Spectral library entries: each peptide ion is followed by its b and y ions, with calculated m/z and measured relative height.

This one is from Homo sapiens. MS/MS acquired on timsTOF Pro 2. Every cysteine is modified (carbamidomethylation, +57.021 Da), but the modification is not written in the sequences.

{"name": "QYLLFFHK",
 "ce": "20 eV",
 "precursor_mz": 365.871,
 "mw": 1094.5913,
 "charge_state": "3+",
 "mz": [691.393, 284.172, 289.658, 346.200, 402.742, 578.309, 518.297, 431.240, 804.477, 405.213],
 "height": [999, 905, 729, 543, 540, 474, 339, 330, 324, 258],
 "label": ["y5", "y2", "y4++", "y5++", "y6++", "y4", "b4", "y3", "y6", "b3"]}

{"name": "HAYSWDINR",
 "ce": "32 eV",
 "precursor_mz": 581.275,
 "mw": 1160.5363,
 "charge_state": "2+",
 "mz": [953.448, 790.384, 1024.485, 760.305, 402.246, 703.352, 517.273, 372.167, 873.389],
 "height": [999, 924, 536, 374, 289, 287, 279, 204, 132],
 "label": ["y7", "y6", "y8", "b6", "y3", "y5", "y4", "b3", "b7"]}

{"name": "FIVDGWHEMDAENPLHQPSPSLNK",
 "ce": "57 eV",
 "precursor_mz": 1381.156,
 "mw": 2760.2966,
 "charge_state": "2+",
 "mz": [558.325, 1430.604, 1531.786, 742.409, 870.468, 261.156, 1230.525, 855.415, 1115.498],
 "height": [999, 988, 873, 662, 652, 641, 610, 526, 95],
 "label": ["y5", "b12", "y14", "y7", "y8", "y2", "b10", "b7", "b9"]}

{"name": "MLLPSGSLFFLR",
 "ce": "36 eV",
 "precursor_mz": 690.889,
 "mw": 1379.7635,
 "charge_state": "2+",
 "mz": [839.477, 1023.562, 435.271, 455.269, 926.509, 582.340, 1136.646, 245.132],
 "height": [999, 992, 863, 742, 735, 500, 500, 478],
 "label": ["y7", "y9", "y3", "b4", "y8", "y4", "y10", "b2"]}

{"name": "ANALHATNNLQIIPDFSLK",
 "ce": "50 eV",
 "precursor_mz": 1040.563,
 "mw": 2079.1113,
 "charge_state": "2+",
 "mz": [706.377, 907.438, 578.305, 257.124, 370.208, 494.297, 609.324, 819.461, 1173.688, 1148.581, 1261.665, 1060.604, 679.352, 932.545, 1374.749, 507.267],
 "height": [999, 604, 555, 547, 501, 493, 465, 411, 399, 321, 296, 275, 255, 243, 230, 193],
 "label": ["y6", "b9", "b6", "b3", "b4", "y4", "y5", "y7", "y10", "b11", "b12", "y9", "b7", "y8", "b13", "b5"]}

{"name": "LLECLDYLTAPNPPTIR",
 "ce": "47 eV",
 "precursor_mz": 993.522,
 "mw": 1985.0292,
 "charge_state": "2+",
 "mz": [794.452, 516.249, 583.356, 1020.507, 227.175, 1079.621, 966.537, 629.333, 865.489, 907.423],
 "height": [999, 709, 680, 555, 478, 449, 439, 420, 362, 362],
 "label": ["y7", "b4", "y5", "b8", "b2", "y10", "y9", "b5", "y8", "b7"]}

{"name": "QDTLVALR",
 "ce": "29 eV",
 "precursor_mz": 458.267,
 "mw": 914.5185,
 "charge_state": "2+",
 "mz": [571.393, 359.240, 458.225, 787.467, 672.440, 288.203, 458.309],
 "height": [999, 699, 628, 595, 513, 442, 431],
 "label": ["y5", "y3", "b4", "y7", "y6", "y2", "y4"]}

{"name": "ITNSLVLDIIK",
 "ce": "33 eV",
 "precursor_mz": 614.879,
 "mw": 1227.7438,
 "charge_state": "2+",
 "mz": [488.308, 601.392, 1014.619, 1115.667, 813.544, 529.298, 700.460],
 "height": [999, 331, 248, 194, 178, 159, 135],
 "label": ["y4", "y5", "y9", "y10", "y7", "b5", "y6"]}